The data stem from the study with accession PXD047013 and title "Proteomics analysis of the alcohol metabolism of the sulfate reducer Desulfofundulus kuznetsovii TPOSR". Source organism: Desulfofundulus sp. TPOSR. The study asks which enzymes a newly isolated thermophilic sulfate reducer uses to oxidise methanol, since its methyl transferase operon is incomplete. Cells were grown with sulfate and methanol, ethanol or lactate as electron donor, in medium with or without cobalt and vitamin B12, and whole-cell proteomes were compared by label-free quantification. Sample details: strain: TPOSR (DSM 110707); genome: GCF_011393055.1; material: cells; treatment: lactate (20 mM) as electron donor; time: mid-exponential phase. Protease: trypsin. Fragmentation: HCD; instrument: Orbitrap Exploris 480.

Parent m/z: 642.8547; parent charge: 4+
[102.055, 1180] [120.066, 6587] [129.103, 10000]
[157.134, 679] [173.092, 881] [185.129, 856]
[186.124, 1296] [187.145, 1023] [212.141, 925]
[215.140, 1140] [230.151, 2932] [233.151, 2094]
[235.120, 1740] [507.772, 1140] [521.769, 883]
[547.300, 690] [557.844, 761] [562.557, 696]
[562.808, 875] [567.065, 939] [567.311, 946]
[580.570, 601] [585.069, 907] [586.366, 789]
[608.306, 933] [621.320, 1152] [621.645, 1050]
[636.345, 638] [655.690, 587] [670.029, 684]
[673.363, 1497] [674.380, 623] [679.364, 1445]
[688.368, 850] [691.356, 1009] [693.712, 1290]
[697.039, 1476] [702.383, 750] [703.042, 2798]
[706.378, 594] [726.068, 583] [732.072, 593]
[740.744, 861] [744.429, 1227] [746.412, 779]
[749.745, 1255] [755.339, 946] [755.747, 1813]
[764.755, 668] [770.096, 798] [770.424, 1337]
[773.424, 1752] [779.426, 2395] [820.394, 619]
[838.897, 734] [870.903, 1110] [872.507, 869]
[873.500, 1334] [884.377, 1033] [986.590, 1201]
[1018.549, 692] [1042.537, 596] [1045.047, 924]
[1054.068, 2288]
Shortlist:
1. TKPHVNVGTIGHVDHGKTTLTAAIT (confidence 80%)
2. none of these (confidence 20%)
Measured neutral mass: 2567.390 Da
Fragment ions:
102.055	y_1-H2O+
120.066	y_1+
212.141	b_2-H2O+
215.140	y_2-H2O+
230.151	b_2+
233.151	y_2+
547.300	int. PHVNV
702.383	y_21+++
732.072	b_21+++
755.747	b_22+++
779.426	b_23+++